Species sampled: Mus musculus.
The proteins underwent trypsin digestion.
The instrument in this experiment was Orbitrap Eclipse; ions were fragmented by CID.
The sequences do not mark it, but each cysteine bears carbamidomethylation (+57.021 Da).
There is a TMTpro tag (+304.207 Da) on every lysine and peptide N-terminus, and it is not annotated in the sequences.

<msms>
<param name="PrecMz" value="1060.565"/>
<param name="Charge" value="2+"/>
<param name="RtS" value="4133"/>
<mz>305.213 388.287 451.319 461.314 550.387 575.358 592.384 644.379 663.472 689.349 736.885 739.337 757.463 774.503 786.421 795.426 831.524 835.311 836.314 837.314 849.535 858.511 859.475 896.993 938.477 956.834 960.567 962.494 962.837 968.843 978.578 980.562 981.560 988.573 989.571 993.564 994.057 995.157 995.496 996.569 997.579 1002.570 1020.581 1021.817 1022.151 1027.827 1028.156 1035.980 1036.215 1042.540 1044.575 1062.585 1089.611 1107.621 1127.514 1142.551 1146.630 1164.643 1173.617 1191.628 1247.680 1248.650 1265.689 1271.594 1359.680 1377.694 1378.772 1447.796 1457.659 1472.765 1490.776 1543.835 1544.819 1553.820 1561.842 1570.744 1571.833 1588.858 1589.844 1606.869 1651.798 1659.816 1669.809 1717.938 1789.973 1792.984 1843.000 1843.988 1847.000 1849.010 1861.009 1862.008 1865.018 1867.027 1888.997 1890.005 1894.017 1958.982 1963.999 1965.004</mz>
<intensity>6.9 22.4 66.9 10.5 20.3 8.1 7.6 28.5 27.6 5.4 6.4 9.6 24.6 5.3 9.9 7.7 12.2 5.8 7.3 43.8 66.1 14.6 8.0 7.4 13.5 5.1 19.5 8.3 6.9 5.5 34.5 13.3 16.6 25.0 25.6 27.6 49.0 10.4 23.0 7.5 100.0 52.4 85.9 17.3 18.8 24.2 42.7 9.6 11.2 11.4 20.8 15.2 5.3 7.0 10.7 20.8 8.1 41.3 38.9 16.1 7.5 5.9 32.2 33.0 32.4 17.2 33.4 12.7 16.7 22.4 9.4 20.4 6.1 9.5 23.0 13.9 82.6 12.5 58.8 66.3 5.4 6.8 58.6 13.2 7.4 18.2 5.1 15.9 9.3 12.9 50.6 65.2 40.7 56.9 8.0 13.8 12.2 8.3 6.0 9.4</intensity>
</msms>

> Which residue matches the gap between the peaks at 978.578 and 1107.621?
Observed 129.043, residue mass 129.043, matched to glutamate (E).

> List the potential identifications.
RNS(ph)LTGEEGELVK (confidence 99%)

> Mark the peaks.
451.319: y1+ | 550.387: y2+ | 663.472: y3+ | 849.535: y5+ | 978.578: y6+ | 1107.621: y7+ | 1164.643: y8+ | 1265.689: y9+ | 1378.772: y10+ | 1659.816: y12+ | 461.314: b1+ | 575.358: b2+ | 1142.551: b7+ | 1271.594: b8+ | 1457.659: b10+ | 1570.744: b11+ | 1669.809: b12+ | 774.503: y4-H2O+ | 831.524: y5-H2O+ | 960.567: y6-H2O+ | 1089.611: y7-H2O+ | 1146.630: y8-H2O+ | 1247.680: y9-H2O+ | 1447.796: y11-H3PO4+ | 1561.842: y12-H3PO4+ | 644.379: b3-H3PO4+ | 757.463: b4-H3PO4+ | 858.511: b5-H3PO4+ | 938.477: b5-H2O+ | 995.496: b6-H2O+ | 1044.575: b7-H3PO4+ | 1173.617: b8-H3PO4+ | 1359.680: b10-H3PO4+ | 1472.765: b11-H3PO4+ | 736.885: b11-H3PO4++ | 1571.833: b12-H3PO4+ | 1651.798: b12-H2O+ | 786.421: b12-H3PO4++ | 305.213: whole tag

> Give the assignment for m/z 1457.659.
Assignment for m/z 1457.659: b10+, i.e. the first 10 residues (RNSLTGEEGE), charge 1+.

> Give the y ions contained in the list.
y1, y2, y3, y5, y6, y7, y8, y9, y10 and y12.